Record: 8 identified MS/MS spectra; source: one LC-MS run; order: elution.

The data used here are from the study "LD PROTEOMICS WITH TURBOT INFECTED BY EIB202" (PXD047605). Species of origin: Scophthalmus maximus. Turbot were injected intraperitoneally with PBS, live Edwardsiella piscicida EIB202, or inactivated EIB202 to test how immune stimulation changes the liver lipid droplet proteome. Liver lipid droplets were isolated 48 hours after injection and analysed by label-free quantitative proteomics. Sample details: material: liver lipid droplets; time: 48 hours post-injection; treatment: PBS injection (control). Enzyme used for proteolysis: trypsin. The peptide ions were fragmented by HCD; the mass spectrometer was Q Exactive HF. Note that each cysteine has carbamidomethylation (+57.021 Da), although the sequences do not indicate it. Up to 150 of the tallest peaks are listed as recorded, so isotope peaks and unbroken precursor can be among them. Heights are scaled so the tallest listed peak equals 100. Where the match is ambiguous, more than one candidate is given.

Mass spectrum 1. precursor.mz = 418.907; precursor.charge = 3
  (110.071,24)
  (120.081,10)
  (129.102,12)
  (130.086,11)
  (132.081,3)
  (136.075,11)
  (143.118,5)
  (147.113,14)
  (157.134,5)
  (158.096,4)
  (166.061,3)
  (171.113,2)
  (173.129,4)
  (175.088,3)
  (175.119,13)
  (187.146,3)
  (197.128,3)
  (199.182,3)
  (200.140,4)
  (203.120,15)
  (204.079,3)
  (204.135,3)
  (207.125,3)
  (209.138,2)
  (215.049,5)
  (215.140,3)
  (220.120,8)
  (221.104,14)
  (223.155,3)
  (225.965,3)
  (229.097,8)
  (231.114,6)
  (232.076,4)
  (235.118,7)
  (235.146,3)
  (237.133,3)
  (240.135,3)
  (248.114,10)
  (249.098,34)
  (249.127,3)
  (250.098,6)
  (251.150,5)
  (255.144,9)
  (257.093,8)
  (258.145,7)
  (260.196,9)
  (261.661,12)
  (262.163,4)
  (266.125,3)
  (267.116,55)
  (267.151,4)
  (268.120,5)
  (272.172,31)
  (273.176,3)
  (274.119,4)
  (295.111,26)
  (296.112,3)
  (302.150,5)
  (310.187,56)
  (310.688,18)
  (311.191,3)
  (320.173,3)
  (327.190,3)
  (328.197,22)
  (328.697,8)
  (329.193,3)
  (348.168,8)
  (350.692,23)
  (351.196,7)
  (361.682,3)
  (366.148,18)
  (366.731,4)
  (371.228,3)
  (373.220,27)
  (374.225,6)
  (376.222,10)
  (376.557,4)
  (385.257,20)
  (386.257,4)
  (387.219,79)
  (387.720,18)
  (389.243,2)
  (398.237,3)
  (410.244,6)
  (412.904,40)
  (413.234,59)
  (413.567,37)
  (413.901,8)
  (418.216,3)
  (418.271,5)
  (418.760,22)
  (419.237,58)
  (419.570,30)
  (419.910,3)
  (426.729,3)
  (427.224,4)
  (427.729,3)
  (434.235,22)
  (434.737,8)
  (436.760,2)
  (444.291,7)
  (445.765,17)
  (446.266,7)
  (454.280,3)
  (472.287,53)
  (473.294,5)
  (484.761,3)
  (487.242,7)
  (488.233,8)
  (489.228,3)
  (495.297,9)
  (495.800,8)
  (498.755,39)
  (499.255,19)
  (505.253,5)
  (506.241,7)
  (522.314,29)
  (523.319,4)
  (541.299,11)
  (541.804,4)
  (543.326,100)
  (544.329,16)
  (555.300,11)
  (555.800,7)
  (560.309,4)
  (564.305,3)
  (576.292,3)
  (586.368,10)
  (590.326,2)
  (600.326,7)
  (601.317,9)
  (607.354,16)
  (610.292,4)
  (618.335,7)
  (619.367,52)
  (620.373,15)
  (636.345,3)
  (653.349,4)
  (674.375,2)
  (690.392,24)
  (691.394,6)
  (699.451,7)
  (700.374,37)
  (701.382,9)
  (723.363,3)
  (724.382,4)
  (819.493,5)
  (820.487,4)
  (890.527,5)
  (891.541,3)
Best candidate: QHVASLPHIPR, high, 99%
Mods: none
Theoretical neutral mass: 1253.6993 Da
Intensity explained: 35%
Fragment annotation: y1 at 175.119; y2 at 272.172; y3 at 385.257; y4 at 522.314; y4^2 at 261.661; y5 at 619.367; y5^2 at 310.187; y6^2 at 366.731; y7 at 819.493; y7^2 at 410.244; y8 at 890.527; y8^2 at 445.765; y9^2 at 495.297; y10^3 at 376.222; b2 at 266.125; b6 at 636.345; y2-NH3 at 255.144; y8-H2O^2 at 436.760; b2-H2O at 248.114; b2-NH3 at 249.098; b3-NH3 at 348.168; b5-H2O at 505.253; b5-NH3 at 506.241; b6-H2O at 618.335; b8-H2O^2 at 426.729; b8-NH3^2 at 427.224; p-H2O^3 at 412.904; p-NH3^3 at 413.234; internal VAS-H2O at 240.135; internal VAS at 258.145; internal VASL at 371.228; Imm-H at 110.071; y4^2 13C at 262.163; y2 13C at 273.176; y5^2 13C at 310.688; y5^2 13C2 at 311.191; y10^3 13C at 376.557; y3 13C at 386.257; p-NH3^3 13C at 413.567; p-NH3^3 13C2 at 413.901; b8-NH3^2 13C at 427.729; y8^2 13C at 446.266; y9^2 13C at 495.800; y4 13C at 523.319; y5 13C at 620.373
Looks chimeric with: M[+15.9949]FAVTPR/2 at m/z 419.22, with b2 at 295.111; b3 at 366.148; y3 at 373.220; y4 at 472.287; y5 at 543.326; y6 at 690.392

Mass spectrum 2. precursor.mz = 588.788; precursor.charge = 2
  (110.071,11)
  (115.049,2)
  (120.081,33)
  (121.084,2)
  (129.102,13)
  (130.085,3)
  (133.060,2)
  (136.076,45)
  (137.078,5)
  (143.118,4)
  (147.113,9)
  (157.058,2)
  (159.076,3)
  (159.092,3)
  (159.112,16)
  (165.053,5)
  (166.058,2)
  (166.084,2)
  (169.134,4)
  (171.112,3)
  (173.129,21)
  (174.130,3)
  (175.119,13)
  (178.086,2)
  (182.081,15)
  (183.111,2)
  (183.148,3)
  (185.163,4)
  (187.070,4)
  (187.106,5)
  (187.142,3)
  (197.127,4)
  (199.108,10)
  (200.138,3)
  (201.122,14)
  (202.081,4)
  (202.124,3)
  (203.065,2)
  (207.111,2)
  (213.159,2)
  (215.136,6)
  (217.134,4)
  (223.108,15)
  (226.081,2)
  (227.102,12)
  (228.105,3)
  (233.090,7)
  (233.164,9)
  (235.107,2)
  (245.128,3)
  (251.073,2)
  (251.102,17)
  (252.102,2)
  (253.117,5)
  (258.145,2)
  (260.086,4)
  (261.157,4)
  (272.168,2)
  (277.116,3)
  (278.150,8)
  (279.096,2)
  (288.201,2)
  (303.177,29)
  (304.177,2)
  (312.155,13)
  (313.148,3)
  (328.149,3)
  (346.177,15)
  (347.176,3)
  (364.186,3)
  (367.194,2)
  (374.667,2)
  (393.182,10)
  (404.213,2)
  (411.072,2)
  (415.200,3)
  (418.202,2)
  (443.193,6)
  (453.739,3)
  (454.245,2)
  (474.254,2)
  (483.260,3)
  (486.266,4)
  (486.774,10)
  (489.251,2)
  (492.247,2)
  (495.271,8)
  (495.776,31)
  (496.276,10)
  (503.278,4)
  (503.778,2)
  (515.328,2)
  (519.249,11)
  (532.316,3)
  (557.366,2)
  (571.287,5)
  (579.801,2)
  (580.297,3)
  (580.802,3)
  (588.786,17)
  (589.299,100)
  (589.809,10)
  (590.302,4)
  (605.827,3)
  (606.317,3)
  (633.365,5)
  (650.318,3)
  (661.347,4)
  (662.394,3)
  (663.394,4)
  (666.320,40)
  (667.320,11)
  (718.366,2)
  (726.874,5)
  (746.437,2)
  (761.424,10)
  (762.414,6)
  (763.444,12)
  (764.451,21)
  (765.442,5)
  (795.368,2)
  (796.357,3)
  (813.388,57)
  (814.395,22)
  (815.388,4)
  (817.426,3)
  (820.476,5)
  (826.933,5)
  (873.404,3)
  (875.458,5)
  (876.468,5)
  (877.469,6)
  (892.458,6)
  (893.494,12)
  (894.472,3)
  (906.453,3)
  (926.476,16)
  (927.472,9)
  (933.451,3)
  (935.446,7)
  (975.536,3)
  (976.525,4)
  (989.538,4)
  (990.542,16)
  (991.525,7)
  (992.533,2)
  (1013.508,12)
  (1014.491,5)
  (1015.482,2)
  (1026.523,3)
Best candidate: YSIFFTDQR, high, 99%
Mods: none
Theoretical neutral mass: 1175.5611 Da
Intensity explained: 35%
Fragment annotation: y1 at 175.119; y2 at 303.177; y3 at 418.202; y4 at 519.249; y5 at 666.320; y6 at 813.388; y7 at 926.476; y8 at 1013.508; b2 at 251.102; b3 at 364.186; y6-H2O at 795.368; y6-NH3 at 796.357; b2-H2O at 233.090; b3-H2O at 346.177; a2 at 223.108; p^2 at 588.786; Imm-F at 120.081; Imm-Y at 136.076; Imm-F 13C at 121.084; Imm-Y 13C at 137.078; y2 13C at 304.177; y5 13C at 667.320; y6 13C at 814.395; y7 13C at 927.472

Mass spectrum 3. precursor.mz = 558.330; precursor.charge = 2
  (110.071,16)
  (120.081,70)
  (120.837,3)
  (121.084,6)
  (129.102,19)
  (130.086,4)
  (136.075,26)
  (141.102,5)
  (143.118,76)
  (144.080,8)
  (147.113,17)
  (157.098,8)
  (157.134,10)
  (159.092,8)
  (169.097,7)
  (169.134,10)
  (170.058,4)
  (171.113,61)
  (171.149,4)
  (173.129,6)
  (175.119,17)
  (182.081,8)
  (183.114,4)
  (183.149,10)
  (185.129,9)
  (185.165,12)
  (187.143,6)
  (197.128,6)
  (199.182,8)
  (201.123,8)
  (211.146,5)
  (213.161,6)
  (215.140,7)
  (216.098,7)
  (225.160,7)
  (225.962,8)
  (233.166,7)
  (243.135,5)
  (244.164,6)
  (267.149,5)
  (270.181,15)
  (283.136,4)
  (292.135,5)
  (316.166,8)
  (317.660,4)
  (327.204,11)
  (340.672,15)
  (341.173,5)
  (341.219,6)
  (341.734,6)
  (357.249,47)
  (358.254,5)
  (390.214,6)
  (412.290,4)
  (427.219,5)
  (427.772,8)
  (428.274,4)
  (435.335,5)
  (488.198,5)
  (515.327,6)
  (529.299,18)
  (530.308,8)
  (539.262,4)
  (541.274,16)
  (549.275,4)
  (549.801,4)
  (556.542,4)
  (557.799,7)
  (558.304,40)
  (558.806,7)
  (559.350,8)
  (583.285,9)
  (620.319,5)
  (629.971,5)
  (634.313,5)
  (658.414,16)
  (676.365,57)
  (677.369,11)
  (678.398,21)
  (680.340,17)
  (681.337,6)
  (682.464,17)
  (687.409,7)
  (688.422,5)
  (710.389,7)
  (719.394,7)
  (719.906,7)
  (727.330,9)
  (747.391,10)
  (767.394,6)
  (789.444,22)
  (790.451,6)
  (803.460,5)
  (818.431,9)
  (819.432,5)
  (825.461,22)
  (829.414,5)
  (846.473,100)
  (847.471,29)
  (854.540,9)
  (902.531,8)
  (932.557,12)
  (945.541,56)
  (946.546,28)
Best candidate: AVVGLFGDPLK, high, 99%
Mods: none
Theoretical neutral mass: 1114.6386 Da
Intensity explained: 50%
Fragment annotation: y1 at 147.113; y3 at 357.249; y5 at 529.299; y6 at 676.365; y7 at 789.444; y8 at 846.473; y9 at 945.541; b2 at 171.113; b3 at 270.181; b4 at 327.204; y1-H2O at 129.102; y1-NH3 at 130.086; a2 at 143.118; internal VG at 157.098; internal PL-CO at 183.149; internal PL at 211.146; Imm-F at 120.081; Imm-F 13C at 121.084; y3 13C at 358.254; y6 13C at 677.369; y7 13C at 790.451; y8 13C at 847.471; y9 13C at 946.546

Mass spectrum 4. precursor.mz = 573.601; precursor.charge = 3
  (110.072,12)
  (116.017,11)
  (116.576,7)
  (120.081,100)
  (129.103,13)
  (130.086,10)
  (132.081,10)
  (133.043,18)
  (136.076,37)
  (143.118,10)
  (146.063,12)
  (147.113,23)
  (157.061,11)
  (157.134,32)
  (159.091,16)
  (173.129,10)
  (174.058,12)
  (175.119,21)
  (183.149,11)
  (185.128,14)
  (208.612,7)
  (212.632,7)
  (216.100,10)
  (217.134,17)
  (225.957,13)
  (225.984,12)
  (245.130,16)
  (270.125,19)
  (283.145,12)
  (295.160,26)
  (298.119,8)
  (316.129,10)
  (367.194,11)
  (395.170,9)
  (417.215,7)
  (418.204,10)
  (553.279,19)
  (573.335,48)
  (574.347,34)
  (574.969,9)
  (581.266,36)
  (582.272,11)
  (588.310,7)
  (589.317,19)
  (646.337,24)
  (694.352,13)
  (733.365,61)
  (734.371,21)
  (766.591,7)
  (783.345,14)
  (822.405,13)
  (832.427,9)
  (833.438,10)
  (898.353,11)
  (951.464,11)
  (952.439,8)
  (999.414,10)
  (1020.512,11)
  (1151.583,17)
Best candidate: [+42.0106]-MFYSQSTVSGPSVMR, high, 99%
Mods: acetylation on the N-terminus
Theoretical neutral mass: 1717.7804 Da
Intensity explained: 36%
Source protein: Keratin 93 (krt94, A0A6A4SY98)
Organism: Scophthalmus maximus
Fragment annotation: y1 at 175.119; y5 at 589.317; y5^2 at 295.160; y6 at 646.337; y7 at 733.365; y7^2 at 367.194; y8 at 832.427; y10 at 1020.512; b1 at 174.058; a1 at 146.063; Imm-F at 120.081; Imm-Y at 136.076; y7 13C at 734.371

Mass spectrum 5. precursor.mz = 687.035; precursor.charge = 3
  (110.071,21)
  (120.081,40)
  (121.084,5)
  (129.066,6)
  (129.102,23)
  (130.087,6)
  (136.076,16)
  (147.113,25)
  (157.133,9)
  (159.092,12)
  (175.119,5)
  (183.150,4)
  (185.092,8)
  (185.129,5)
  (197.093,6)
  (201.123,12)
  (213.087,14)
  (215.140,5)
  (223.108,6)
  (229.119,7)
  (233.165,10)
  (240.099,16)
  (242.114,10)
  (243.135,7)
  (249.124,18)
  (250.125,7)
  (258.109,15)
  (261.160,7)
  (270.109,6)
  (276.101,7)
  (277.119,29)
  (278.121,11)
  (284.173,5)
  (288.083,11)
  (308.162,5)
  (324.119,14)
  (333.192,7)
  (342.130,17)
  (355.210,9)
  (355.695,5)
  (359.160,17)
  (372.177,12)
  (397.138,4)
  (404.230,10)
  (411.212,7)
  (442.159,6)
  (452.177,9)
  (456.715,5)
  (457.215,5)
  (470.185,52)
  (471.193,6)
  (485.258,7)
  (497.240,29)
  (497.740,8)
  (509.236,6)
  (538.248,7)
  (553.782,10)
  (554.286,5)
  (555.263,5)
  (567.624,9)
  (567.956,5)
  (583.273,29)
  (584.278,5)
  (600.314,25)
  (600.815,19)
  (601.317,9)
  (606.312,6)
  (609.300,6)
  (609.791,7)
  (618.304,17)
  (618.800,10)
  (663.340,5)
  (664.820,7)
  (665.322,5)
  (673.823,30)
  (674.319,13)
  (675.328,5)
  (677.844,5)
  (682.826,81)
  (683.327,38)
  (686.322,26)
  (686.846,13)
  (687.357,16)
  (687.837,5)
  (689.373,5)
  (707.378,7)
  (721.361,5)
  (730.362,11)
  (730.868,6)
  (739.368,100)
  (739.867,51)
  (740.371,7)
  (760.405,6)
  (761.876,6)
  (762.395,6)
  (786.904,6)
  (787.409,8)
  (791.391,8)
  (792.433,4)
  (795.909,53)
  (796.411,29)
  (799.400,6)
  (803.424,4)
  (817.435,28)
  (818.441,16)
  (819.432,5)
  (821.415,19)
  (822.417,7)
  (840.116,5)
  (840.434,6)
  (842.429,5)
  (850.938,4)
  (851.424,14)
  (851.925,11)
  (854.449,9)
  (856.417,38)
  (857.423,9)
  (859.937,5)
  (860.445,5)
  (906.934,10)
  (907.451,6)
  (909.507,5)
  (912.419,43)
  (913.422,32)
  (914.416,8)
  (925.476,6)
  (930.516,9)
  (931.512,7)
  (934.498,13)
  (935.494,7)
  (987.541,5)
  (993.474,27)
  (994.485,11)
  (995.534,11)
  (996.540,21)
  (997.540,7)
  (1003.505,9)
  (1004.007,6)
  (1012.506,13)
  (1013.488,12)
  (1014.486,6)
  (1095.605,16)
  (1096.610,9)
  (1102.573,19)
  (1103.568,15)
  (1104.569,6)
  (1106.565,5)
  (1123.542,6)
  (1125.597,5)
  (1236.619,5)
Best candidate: IPPEQQQLLSAFQSM[+15.9949]VVK, fairly high, 90%
Mods: oxidation on M15
Theoretical neutral mass: 2058.0820 Da
Intensity explained: 10%
Fragment annotation: y1 at 147.113; y6 at 707.378; y7 at 854.449; y8 at 925.476; y9 at 1012.506; y10 at 1125.597; b7 at 821.415; b8 at 934.498; y1-H2O at 129.102; y1-NH3 at 130.087; y6-H2O at 689.373; y14-NH3^2 at 803.424; a2 at 183.150; Imm-F at 120.081; Imm-F 13C at 121.084; b7 13C at 822.417; b8 13C at 935.494

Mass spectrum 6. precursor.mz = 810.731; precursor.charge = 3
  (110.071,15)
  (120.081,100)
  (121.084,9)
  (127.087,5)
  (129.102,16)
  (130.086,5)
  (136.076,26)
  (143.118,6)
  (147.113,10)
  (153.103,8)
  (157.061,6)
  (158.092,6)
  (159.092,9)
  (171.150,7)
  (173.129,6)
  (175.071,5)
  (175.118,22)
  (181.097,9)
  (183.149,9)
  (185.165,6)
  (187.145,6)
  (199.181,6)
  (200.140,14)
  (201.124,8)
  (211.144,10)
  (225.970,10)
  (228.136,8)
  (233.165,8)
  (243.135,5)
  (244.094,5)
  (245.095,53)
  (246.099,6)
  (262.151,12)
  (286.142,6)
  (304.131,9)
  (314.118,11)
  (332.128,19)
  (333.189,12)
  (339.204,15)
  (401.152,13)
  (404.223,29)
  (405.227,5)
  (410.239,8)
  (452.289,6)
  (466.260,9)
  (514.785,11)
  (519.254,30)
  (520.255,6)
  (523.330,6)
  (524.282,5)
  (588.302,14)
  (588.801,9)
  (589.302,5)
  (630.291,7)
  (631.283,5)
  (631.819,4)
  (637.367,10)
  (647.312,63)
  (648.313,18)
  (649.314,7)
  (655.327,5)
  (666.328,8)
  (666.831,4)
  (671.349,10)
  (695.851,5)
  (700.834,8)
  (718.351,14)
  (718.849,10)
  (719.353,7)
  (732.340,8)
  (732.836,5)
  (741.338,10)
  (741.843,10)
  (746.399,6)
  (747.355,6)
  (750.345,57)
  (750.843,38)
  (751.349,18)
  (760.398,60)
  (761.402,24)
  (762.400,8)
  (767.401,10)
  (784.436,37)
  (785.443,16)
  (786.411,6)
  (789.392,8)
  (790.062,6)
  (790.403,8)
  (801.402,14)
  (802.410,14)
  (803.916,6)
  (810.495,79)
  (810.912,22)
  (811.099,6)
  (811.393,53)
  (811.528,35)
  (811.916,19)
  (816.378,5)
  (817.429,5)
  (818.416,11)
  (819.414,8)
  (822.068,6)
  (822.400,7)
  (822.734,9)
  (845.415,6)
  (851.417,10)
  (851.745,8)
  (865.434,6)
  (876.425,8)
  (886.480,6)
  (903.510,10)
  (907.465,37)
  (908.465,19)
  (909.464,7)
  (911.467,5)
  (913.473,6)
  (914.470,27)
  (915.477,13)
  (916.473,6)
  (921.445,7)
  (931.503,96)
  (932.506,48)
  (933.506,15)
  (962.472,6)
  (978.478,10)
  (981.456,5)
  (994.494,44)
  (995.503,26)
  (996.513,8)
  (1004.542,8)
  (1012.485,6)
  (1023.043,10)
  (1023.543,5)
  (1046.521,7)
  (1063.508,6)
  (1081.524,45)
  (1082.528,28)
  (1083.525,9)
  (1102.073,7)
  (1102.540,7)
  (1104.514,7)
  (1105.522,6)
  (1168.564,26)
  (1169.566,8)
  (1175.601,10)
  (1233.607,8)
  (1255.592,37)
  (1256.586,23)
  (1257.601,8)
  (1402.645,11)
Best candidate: LPLQANFFPM[+15.9949]SSSSFLQDAASR, high, 98%
Mods: oxidation on M10
Theoretical neutral mass: 2429.1685 Da
Intensity explained: 61%
Fragment annotation: y1 at 175.118; y2 at 262.151; y3 at 333.189; y4 at 404.223; y5 at 519.254; y6 at 647.312; y7 at 760.398; y8 at 907.465; y9 at 994.494; y10 at 1081.524; y11 at 1168.564; y12 at 1255.592; y13 at 1402.645; y14^2 at 750.345; b2 at 211.144; b4 at 452.289; b5 at 523.330; b6 at 637.367; b7 at 784.436; b8 at 931.503; b10 at 1175.601; y1-NH3 at 158.092; y6-NH3 at 630.291; y10-H2O at 1063.508; y14-H2O^2 at 741.338; b7-NH3 at 767.401; b8-NH3 at 914.470; a2 at 183.149; a8 at 903.510; internal SS-H2O at 157.061; internal SS at 175.071; internal QD at 244.094; internal PM[+15.9949] at 245.095; internal PM[+15.9949]S-H2O at 314.118; internal PM[+15.9949]S at 332.128; internal PLQ at 339.204; internal PLQA at 410.239; internal PLQAN at 524.282; internal PLQANF at 671.349; Imm-F at 120.081; Imm-F 13C at 121.084; internal PM[+15.9949] 13C at 246.099; y4 13C at 405.227; y5 13C at 520.255; y6 13C at 648.313; y6 13C2 at 649.314; y14-H2O^2 13C at 741.843; y14^2 13C at 750.843; y14^2 13C2 at 751.349; y7 13C at 761.402; y7 13C2 at 762.400; b7 13C at 785.443; y8 13C at 908.465; y8 13C2 at 909.464; b8-NH3 13C at 915.477; b8-NH3 13C2 at 916.473; b8 13C at 932.506; b8 13C2 at 933.506; y9 13C at 995.503; y9 13C2 at 996.513; y10 13C at 1082.528; y10 13C2 at 1083.525; y11 13C at 1169.566; y12 13C at 1256.586

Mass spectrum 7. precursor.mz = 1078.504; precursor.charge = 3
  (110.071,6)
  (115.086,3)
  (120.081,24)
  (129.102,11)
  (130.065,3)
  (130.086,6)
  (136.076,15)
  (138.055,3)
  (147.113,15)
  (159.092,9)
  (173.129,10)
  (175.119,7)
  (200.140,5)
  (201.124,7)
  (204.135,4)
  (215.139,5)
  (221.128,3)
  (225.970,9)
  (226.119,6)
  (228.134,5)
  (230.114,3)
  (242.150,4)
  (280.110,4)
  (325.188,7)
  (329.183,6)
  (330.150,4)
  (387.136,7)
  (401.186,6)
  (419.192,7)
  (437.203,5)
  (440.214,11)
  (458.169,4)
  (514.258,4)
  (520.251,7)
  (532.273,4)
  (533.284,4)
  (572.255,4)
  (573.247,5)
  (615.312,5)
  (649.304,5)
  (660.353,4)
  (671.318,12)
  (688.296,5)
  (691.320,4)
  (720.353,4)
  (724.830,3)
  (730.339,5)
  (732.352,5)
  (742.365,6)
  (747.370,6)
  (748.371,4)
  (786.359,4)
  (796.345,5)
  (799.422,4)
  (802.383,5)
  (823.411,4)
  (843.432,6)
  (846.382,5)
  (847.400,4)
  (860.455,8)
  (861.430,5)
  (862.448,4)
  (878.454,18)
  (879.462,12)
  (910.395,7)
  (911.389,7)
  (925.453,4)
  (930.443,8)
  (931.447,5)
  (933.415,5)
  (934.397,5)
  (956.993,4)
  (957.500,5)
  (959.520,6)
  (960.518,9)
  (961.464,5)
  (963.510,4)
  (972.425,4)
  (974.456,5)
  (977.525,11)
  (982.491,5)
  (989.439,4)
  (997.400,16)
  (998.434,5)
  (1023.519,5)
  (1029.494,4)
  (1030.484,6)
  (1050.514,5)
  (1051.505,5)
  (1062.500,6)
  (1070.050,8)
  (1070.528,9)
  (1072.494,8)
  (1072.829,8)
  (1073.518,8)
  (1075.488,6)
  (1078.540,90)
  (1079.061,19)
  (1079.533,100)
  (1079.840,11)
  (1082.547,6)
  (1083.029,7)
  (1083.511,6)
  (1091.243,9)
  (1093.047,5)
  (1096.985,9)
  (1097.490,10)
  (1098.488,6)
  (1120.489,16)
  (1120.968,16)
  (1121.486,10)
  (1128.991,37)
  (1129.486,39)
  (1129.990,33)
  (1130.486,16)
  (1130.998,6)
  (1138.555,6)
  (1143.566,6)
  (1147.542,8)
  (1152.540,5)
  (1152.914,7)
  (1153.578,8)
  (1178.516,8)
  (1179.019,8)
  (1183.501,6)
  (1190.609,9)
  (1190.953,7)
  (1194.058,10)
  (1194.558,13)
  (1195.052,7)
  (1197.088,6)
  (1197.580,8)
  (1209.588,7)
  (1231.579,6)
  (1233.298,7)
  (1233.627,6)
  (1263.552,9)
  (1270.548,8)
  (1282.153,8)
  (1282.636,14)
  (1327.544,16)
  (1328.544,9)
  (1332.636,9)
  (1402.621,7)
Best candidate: STFTLTNIVPQVDTFNQGSWSNM[+15.9949]ENCVK, fairly high, 90%
Mods: oxidation on M23
Theoretical neutral mass: 3232.4805 Da
Intensity explained: 35%
Fragment annotation: y1 at 147.113; y4 at 520.251; y5 at 649.304; y6 at 796.345; y8 at 997.400; y9 at 1183.501; y11 at 1327.544; y19^2 at 1128.991; y20^2 at 1178.516; b4 at 437.203; b8 at 878.454; b9 at 977.525; y1-H2O at 129.102; y1-NH3 at 130.086; y7-CH4SO at 846.382; y8-CH4SO at 933.415; y19-CH4SO^2 at 1096.985; y19-NH3^2 at 1120.489; b4-H2O at 419.192; b5-H2O at 532.273; b7-H2O at 747.370; b8-H2O at 860.455; b8-NH3 at 861.430; b9-H2O at 959.520; b9-NH3 at 960.518; p-H2O^3 at 1072.494; internal VPQ at 325.188; internal LTN at 329.183; internal PQVD at 440.214; Imm-F at 120.081; Imm-W at 159.092; b7-H2O 13C at 748.371; b8 13C at 879.462; p-H2O^3 13C at 1072.829; y19-CH4SO^2 13C at 1097.490; y19^2 13C at 1129.486; y19^2 13C2 at 1129.990; y19^2 13C3 at 1130.486; y20^2 13C at 1179.019; y11 13C at 1328.544

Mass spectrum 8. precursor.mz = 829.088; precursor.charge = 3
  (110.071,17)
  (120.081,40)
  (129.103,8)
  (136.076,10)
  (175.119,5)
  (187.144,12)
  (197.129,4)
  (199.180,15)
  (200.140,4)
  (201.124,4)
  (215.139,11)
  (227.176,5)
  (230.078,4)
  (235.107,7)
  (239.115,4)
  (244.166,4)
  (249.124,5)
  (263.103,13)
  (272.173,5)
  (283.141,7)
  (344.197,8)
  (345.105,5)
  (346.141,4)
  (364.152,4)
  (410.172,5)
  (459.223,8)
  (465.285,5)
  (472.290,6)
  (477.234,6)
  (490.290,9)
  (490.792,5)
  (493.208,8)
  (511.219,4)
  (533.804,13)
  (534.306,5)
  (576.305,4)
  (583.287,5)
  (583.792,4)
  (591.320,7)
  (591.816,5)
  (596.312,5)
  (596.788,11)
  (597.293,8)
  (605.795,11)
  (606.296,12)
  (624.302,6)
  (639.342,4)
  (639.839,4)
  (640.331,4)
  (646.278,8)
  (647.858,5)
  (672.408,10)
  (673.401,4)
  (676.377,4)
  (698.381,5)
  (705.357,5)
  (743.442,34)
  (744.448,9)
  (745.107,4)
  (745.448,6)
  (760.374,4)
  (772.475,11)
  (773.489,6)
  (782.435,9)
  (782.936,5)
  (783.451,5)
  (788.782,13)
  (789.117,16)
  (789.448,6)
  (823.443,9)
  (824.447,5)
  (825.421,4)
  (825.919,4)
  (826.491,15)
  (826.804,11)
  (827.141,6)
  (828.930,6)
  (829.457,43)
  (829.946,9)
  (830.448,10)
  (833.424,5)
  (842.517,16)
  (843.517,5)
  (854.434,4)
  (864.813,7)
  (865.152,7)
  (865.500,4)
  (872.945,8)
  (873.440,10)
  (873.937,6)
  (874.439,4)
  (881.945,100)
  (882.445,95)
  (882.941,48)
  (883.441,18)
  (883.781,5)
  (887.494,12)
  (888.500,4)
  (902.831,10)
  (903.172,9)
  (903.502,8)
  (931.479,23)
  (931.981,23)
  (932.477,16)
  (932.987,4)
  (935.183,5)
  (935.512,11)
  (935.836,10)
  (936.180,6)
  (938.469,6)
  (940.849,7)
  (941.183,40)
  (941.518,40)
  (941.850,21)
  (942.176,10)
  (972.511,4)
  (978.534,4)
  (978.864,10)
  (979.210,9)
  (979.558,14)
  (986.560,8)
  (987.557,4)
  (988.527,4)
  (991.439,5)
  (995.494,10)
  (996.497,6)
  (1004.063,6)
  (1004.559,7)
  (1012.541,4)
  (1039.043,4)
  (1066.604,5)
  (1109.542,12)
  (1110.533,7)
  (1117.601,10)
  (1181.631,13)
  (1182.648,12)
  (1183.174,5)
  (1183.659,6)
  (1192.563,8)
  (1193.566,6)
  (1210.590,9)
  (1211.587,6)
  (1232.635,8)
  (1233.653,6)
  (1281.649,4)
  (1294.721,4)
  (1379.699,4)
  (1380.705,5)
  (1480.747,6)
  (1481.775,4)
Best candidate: FDFTLVPGQTFDMVDTGTLRPK, high, 99%
Mods: none
Theoretical neutral mass: 2484.2359 Da
Intensity explained: 38%
Fragment annotation: y2 at 244.166; y7 at 772.475; y8 at 887.494; y9 at 986.560; y10 at 1117.601; y11 at 1232.635; y12 at 1379.699; y13 at 1480.747; y15^2 at 833.424; y16^2 at 881.945; y17^2 at 931.479; b2 at 263.103; b3 at 410.172; b4 at 511.219; b5 at 624.302; y1-H2O at 129.103; y16-H2O^2 at 872.945; y16-NH3^2 at 873.440; b4-H2O at 493.208; b5-H2O at 606.296; b6-H2O at 705.357; a2 at 235.107; a5 at 596.312; internal PGQ at 283.141; internal DMV at 346.141; internal DFT at 364.152; internal DFTL at 477.234; Imm-F at 120.081; y16-NH3^2 13C at 873.937; y16-NH3^2 13C2 at 874.439; y16^2 13C at 882.445; y16^2 13C2 at 882.941; y16^2 13C3 at 883.441; y8 13C at 888.500; y17^2 13C at 931.981; y17^2 13C2 at 932.477; y17^2 13C3 at 932.987; y9 13C at 987.557; y12 13C at 1380.705